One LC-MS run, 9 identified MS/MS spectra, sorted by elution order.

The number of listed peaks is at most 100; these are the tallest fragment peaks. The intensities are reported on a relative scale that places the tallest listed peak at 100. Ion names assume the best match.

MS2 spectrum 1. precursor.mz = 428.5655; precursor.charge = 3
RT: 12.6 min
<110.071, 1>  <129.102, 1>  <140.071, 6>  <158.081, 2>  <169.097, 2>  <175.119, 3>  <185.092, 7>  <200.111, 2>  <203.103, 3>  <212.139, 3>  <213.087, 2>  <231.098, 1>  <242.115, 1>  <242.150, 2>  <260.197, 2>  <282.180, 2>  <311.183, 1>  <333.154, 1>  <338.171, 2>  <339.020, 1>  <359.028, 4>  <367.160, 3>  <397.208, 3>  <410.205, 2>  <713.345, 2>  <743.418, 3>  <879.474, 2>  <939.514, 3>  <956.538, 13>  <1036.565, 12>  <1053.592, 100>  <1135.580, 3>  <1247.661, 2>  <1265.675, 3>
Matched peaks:
  175.12 y1+ +R
  743.42 y6+
  956.54 y8+ +GR
  1053.59 y9+ +P
  231.10 b2+ +ET
  939.51 y8-NH3+
  1036.57 y9-NH3+
  213.09 b2-H2O+
  367.16 b4-H2O+
  203.10 a2+
  185.09 PS internal
  311.18 PGR internal
Putative IDs:
1. ETPGRPSQQKR [90%]
Share of listed intensity explained: 76%; Backbone bonds with an ion: 4 of 10; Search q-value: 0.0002; Protein match: DNA topoisomerase 2-binding protein 1 (TOPBP1, Q92547); Taxon: Homo sapiens; Neutral mass: 1282.675 Da

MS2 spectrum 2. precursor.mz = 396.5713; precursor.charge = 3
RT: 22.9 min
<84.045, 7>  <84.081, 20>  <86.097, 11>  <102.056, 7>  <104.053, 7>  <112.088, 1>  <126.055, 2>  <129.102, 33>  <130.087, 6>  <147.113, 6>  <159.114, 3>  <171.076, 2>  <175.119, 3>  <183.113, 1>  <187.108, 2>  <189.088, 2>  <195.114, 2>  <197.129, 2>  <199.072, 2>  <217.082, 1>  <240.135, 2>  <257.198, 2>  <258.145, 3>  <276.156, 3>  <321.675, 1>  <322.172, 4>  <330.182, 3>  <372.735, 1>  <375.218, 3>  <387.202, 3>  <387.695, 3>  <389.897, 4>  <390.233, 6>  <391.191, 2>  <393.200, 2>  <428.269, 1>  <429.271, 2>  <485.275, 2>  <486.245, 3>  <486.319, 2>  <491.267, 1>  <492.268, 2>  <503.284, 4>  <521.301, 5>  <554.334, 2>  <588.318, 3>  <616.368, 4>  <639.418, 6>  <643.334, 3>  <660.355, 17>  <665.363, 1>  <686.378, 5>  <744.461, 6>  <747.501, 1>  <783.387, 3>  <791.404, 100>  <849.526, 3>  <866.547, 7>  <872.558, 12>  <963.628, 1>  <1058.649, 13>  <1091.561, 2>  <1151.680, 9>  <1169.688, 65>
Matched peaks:
  147.11 y1+ +K
  276.16 y2+ +E
  503.28 y4+ +QV
  616.37 y5+ +I
  744.46 y6+ +K
  372.74 y6++
  872.56 y7+ +K
  486.32 y8++ +V
  1058.65 y9+ +S
  217.08 b2+ +ES
  521.30 b9++
  129.10 y1-H2O+
  130.09 y1-NH3+
  258.15 y2-H2O+
  485.28 y4-H2O+
  428.27 y7-NH3++
  199.07 b2-H2O+
  554.33 b5-H2O+
  102.06 a1+
  189.09 a2+
  84.05 immonium E-H2O
  84.08 immonium K-NH3
  86.10 immonium L/I
Putative IDs:
1. ESVKKIQVEK [99%]
Share of listed intensity explained: 34%; Backbone bonds with an ion: 8 of 9; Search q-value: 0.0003; Protein match: Cell growth-regulating nucleolar protein (LYAR, Q9NX58); Taxon: Homo sapiens; Neutral mass: 1186.692 Da

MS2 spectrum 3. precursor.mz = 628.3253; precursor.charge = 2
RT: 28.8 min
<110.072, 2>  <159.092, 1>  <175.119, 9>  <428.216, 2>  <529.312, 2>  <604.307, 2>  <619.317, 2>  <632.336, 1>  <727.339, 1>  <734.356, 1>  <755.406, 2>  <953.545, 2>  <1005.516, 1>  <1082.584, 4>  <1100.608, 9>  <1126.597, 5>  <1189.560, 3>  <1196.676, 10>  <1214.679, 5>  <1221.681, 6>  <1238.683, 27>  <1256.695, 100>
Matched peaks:
  175.12 y1+ +R
  529.31 y5+
  755.41 y7+ +PE
  1126.60 y10+ +SRQ
  727.34 b6+
  619.32 prec-H2O++
Putative IDs:
1. ESRQPEGPSLR [90%]
Share of listed intensity explained: 11%; Backbone bonds with an ion: 4 of 10; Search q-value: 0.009; Protein match: AP-5 complex subunit zeta-1 (AP5Z1, O43299); Taxon: Homo sapiens; Neutral mass: 1254.636 Da

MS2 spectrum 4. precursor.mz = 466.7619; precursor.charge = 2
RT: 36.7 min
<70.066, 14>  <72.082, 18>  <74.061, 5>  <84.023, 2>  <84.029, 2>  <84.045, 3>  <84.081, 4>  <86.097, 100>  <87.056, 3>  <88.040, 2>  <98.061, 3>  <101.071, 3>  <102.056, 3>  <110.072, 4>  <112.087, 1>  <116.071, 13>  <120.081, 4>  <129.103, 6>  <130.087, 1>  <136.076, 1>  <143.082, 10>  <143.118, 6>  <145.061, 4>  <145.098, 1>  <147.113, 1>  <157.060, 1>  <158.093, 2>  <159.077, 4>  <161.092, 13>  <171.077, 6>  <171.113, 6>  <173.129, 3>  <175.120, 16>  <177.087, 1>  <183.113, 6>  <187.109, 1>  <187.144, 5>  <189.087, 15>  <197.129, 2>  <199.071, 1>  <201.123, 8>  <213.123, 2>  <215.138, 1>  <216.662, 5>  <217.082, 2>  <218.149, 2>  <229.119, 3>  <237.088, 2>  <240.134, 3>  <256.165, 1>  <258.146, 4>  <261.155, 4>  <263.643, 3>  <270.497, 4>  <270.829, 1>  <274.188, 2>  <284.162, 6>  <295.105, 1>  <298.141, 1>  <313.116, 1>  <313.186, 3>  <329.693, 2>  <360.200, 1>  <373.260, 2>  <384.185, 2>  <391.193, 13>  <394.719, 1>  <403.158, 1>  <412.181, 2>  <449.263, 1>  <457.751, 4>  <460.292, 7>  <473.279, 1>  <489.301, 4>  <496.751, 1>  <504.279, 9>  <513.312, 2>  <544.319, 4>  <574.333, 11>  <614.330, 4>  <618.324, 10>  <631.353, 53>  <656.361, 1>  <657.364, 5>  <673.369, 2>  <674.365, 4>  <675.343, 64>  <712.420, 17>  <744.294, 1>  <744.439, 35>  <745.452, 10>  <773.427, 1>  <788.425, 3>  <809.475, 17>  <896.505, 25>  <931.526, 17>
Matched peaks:
  175.12 y1+ +R
  274.19 y2+ +V
  373.26 y3+ +V
  460.29 y4+ +S
  574.33 y5+ +N
  631.35 y6+ +G
  744.44 y7+ +L
  189.09 b2+ +ST
  158.09 y1-NH3+
  614.33 y6-NH3+
  171.08 b2-H2O+
  284.16 b3-H2O+
  161.09 a2+
  143.12 LG-CO internal
  171.11 LG internal
  187.11 SV internal
  187.14 TL-CO internal
  197.13 TL-H2O internal
  215.14 TL internal
  72.08 immonium V
  74.06 immonium T
  86.10 immonium L/I
  87.06 immonium N
  112.09 immonium R-NH3
Putative IDs:
1. STLGNSVVR [99%]
Share of listed intensity explained: 46%; Backbone bonds with an ion: 7 of 8; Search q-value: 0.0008; Protein match: Dedicator of cytokinesis protein 9 (DOCK9, Q9BZ29); Taxon: Homo sapiens; Neutral mass: 931.509 Da

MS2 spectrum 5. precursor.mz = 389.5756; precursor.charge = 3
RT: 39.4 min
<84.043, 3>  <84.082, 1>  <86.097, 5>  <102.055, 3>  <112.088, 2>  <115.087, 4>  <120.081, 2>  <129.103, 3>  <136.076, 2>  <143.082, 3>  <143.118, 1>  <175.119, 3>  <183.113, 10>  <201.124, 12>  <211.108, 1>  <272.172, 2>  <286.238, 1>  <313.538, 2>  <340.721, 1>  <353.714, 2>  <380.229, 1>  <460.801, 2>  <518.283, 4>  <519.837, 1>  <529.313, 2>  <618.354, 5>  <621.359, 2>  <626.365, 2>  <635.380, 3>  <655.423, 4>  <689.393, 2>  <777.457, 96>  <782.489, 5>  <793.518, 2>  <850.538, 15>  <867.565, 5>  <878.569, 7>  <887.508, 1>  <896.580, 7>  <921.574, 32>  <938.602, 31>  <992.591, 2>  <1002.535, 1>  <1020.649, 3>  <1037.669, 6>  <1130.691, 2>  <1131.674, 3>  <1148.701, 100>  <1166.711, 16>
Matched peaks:
  175.12 y1+ +R
  272.17 y2+ +P
  867.57 y7+
  938.60 y8+ +A
  313.54 y8+++
  1037.67 y9+ +V
  626.37 b6+
  340.72 y5-NH3++
  793.52 y6-NH3+
  850.54 y7-NH3+
  921.57 y8-NH3+
  1020.65 y9-NH3+
  211.11 b2-H2O+
  102.06 a1+
  201.12 a2+
  1166.71 prec+
  84.04 immonium E-H2O
  86.10 immonium L/I
  112.09 immonium R-NH3
Putative IDs:
1. EVAGLRLRPR [99%]
Share of listed intensity explained: 34%; Backbone bonds with an ion: 6 of 9; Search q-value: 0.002; Protein match: Tyrosine-protein kinase BAZ1B (BAZ1B, Q9UIG0); Taxon: Homo sapiens; Neutral mass: 1165.705 Da

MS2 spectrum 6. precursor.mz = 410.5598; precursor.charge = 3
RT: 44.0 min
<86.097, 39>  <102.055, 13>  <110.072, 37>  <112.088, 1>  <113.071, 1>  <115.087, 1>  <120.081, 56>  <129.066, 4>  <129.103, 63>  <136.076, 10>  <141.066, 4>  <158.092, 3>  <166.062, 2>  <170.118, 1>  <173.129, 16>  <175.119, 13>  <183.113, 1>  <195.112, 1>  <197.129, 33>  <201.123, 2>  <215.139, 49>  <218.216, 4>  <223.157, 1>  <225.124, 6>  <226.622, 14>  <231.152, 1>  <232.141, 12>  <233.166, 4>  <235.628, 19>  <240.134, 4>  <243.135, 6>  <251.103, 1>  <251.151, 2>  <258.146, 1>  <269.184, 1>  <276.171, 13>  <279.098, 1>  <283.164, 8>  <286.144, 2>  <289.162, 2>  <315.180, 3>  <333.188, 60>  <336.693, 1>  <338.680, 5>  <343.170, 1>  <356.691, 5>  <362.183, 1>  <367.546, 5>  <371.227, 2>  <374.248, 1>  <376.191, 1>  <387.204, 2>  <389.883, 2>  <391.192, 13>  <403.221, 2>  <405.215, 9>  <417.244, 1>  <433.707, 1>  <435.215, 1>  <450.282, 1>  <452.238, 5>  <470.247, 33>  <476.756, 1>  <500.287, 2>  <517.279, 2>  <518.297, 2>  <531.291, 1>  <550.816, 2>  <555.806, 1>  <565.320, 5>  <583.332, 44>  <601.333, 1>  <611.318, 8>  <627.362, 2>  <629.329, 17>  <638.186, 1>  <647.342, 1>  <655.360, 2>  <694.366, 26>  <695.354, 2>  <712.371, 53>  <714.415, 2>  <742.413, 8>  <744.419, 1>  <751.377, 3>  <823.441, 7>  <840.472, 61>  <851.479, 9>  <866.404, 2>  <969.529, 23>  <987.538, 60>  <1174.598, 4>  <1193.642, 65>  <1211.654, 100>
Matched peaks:
  175.12 y1+ +R
  232.14 y2+ +G
  333.19 y3+ +T
  470.25 y4+ +H
  235.63 y4++
  583.33 y5+ +L
  712.37 y6+ +E
  356.69 y6++
  840.47 y7+ +K
  987.54 y8+ +F
  550.82 y9++ +L
  367.55 y9+++
  243.14 b2+ +EL
  518.30 b4+ +FK
  647.34 b5+ +E
  158.09 y1-NH3+
  315.18 y3-H2O+
  452.24 y4-H2O+
  226.62 y4-H2O++
  565.32 y5-H2O+
  283.16 y5-H2O++
  694.37 y6-H2O+
  695.35 y6-NH3+
  823.44 y7-NH3+
  969.53 y8-H2O+
  225.12 b2-H2O+
  500.29 b4-H2O+
  629.33 b5-H2O+
  742.41 b6-H2O+
  102.06 a1+
  215.14 a2+
  223.16 LH-CO internal
  240.13 KE-H2O internal
  251.15 LH internal
  258.15 KE internal
  276.17 FK internal
  371.23 KEL internal
  387.20 FKE-H2O internal
  405.22 FKE internal
  86.10 immonium L/I
  110.07 immonium H
  112.09 immonium R-NH3
  120.08 immonium F
Putative IDs:
1. ELFKELHTGR [99%]
Share of listed intensity explained: 65%; Backbone bonds with an ion: 9 of 9; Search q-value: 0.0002; Protein match: Large subunit GTPase 1 homolog (LSG1, Q9H089); Taxon: Homo sapiens; Neutral mass: 1228.658 Da

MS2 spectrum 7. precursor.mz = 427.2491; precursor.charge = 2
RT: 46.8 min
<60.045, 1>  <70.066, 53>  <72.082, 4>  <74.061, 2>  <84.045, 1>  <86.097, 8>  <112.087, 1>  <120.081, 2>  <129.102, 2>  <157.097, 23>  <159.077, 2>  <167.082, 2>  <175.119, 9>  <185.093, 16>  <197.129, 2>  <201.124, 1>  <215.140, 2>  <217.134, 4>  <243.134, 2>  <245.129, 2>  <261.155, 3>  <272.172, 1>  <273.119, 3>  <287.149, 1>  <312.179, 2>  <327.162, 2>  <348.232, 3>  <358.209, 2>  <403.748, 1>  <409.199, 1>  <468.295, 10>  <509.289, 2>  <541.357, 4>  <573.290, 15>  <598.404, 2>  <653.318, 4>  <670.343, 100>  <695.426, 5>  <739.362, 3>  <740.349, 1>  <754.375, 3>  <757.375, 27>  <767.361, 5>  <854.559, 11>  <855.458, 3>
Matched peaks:
  175.12 y1+ +R
  272.17 y2+ +P
  468.30 y4+ +PV
  695.43 y7+ +GGI
  159.08 b2+ +SA
  273.12 b4+ +GG
  60.05 a1+
  70.07 immonium P
  72.08 immonium V
  86.10 immonium L/I
  112.09 immonium R-NH3
Putative IDs:
1. SAGGIPVPR [90%]
2. ASARRHR [10%]
The fragments do not clearly separate these candidates.
Share of listed intensity explained: 27%; Backbone bonds with an ion: 5 of 8; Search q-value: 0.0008; Protein match: SLAIN motif-containing protein 2 (SLAIN2, Q9P270); Taxon: Homo sapiens; Neutral mass: 852.484 Da

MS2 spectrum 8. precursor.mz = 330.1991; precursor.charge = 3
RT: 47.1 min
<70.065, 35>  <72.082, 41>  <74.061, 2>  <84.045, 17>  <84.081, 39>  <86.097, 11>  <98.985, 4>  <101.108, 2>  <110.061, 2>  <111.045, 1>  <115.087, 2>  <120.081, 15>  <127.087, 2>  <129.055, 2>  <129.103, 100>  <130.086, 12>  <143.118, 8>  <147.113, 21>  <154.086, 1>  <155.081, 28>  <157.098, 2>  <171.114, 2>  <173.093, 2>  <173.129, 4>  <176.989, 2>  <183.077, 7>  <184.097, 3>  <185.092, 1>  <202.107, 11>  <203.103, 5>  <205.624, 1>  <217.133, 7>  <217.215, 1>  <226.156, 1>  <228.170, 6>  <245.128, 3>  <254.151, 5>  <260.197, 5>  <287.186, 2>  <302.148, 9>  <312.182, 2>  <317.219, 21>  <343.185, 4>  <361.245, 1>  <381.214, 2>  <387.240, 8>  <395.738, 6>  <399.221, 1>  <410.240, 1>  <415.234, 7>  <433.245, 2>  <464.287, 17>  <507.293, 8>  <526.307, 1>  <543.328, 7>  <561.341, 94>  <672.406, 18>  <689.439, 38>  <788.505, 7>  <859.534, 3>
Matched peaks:
  147.11 y1+ +K
  74.06 y1++
  260.20 y2+ +L
  317.22 y3+ +G
  464.29 y4+ +F
  561.34 y5+ +P
  689.44 y6+ +K
  788.51 y7+ +V
  859.53 y8+ +A
  287.19 y8+++
  129.10 y1-H2O+
  130.09 y1-NH3+
  672.41 y6-NH3+
  183.08 b2-H2O+
  410.24 b4-H2O+
  205.62 b4-H2O++
  507.29 b5-H2O+
  254.15 b5-H2O++
  173.09 a2+
  143.12 AV-CO internal
  171.11 AV internal
  217.13 PF-CO internal
  226.16 KP internal
  228.17 VK internal
  245.13 PF internal
  302.15 PFG internal
  415.23 PFGL internal
  70.07 immonium P
  72.08 immonium V
  84.05 immonium E-H2O
  84.08 immonium K-NH3
  86.10 immonium L/I
  101.11 immonium K
  120.08 immonium F
Putative IDs:
1. EAVKPFGLK [99%]
Share of listed intensity explained: 84%; Backbone bonds with an ion: 8 of 8; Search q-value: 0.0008; Protein match: Fatty acid synthase (FASN, P49327); Taxon: Homo sapiens; Neutral mass: 987.575 Da

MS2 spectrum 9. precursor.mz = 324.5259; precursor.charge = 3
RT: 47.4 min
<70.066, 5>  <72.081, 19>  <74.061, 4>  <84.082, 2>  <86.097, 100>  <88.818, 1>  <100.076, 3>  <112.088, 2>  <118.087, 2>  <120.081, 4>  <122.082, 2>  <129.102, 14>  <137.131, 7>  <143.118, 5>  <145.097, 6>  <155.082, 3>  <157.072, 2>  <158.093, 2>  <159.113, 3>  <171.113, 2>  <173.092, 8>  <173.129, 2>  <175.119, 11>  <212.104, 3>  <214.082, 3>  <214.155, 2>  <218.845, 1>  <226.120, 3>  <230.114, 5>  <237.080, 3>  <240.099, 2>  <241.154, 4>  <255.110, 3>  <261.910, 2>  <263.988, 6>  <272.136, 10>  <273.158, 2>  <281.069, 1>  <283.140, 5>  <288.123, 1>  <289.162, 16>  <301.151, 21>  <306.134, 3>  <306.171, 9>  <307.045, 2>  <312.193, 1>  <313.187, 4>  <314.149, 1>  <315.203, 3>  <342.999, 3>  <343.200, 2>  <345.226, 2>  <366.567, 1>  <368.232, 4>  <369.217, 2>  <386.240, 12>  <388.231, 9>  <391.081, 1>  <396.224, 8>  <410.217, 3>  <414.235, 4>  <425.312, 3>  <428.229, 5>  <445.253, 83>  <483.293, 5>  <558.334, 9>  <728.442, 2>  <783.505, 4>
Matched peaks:
  175.12 y1+ +R
  289.16 y2+ +N
  388.23 y3+ +V
  445.25 y4+ +G
  558.33 y5+ +I
  728.44 y7+ +GI
  173.09 b2+ +AT
  301.15 b4+ +AG
  414.24 b5+ +I
  158.09 y1-NH3+
  272.14 y2-NH3+
  428.23 y4-NH3+
  155.08 b2-H2O+
  226.12 b3-H2O+
  283.14 b4-H2O+
  396.22 b5-H2O+
  145.10 a2+
  273.16 a4+
  386.24 a5+
  143.12 GI-CO internal
  171.11 GI internal
  212.10 TAG-H2O internal
  230.11 TAG internal
  343.20 TAGI internal
  72.08 immonium V
  74.06 immonium T
  86.10 immonium L/I
  112.09 immonium R-NH3
Putative IDs:
1. ATAGIIGVNR [99%]
Share of listed intensity explained: 74%; Backbone bonds with an ion: 8 of 9; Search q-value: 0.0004; Protein match: Clathrin heavy chain 1 (CLTC, Q00610); Taxon: Homo sapiens; Neutral mass: 970.556 Da

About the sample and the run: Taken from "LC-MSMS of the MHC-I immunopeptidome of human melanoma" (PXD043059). Biological source: Homo sapiens. Sample details: extract: MHC class I immunoprecipitated peptides. No protease was used to prepare these peptides. Instrument of acquisition: orbitrap.